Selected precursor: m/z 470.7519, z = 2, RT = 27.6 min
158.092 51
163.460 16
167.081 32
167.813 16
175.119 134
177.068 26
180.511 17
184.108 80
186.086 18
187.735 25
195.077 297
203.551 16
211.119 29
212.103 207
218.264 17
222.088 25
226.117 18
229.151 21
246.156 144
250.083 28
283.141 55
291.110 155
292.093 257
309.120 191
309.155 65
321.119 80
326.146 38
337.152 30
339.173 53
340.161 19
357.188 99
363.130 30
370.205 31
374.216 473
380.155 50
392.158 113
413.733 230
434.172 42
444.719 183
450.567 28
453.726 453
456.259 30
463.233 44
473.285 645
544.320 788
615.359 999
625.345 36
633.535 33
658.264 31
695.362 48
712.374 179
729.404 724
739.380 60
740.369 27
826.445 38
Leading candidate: NPNAAVQAR, probability 0.99
Modified residues: none
Chemical formula: C38H65N15O13
Theoretical neutral mass: 939.4886 Da
Precursor error: +0.7 ppm
Intensity explained: 72%
Bond coverage: 8 of 8
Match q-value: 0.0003
Fragment matches:
mz,ion
158.092,y1-NH3
175.119,y1
184.108,a2
186.086,internal-NA
195.077,b2-NH3
212.103,b2
246.156,y2
283.141,internal-PNA
309.120,b3-NH3
326.146,b3
357.188,y3-NH3
374.216,y3
380.155,b4-NH3
413.733,y8++
456.259,y4-NH3
473.285,y4
544.320,y5
615.359,y6
712.374,y7-NH3
729.404,y7
826.445,y8

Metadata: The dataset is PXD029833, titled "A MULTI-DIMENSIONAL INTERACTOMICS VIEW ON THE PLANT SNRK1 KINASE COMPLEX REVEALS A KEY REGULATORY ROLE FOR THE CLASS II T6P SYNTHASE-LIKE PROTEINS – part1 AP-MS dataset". The sample derives from Arabidopsis thaliana. Protein cleavage by trypsin.